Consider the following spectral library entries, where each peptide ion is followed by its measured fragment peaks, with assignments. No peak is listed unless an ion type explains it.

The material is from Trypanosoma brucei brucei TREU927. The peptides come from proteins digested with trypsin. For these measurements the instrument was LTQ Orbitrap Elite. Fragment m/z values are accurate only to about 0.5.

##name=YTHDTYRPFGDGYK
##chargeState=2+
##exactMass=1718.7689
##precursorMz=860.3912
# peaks
367.20: 33 y(3)+
517.33: 15 b(4)+
706.02: 16 b(12)++
728.59: 100 y(12)++
763.37: 10 b(6)-H2O+
765.48: 15 y(7)-H2O+
783.46: 33 y(7)+
784.54: 16 y(7)+ iso1
787.55: 41 b(13)++
851.61: 67 parent-H2O++
937.49: 27 b(7)+
938.54: 14 b(7)+ iso1
939.56: 16 y(8)+
1203.63: 34 y(10)+
1204.63: 17 y(10)+ iso1
1318.67: 13 y(11)+
1353.69: 50 b(11)+
1354.71: 36 b(11)+ iso1
$$$$
Conf.: near certain